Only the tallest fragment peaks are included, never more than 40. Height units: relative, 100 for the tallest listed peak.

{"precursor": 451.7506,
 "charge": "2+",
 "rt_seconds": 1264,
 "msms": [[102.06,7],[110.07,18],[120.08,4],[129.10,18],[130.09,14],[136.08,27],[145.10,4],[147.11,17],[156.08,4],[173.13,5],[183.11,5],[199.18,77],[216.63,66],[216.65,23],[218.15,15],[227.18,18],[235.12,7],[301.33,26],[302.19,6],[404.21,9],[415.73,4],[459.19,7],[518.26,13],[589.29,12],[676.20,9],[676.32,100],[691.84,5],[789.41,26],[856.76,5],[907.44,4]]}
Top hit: ILSANGEAK (near certain)
Mods: none | Chemical formula: C38H67N11O14 | Monoisotopic mass: 901.4869 Da | Error: -0.3 ppm | Bond coverage: 7 of 8
Annotated peaks: 147.11 is y1, 218.15 is y2, 404.21 is y4, 518.26 is y5, 589.29 is y6, 676.32 is y7, 789.41 is y8, 227.18 is b2, 129.10 is y1-H2O, 130.09 is y1-NH3, 199.18 is a2, 102.06 is imm E

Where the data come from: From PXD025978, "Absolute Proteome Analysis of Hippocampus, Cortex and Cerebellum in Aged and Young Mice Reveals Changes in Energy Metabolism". The sample is from Mus musculus. Sample conditions: strain: C57BL/10J; extract: SDS lysate, MED FASP LysC and trypsin digest. Protein cleavage by trypsin. MS/MS on Q Exactive HF, fragmentation by HCD.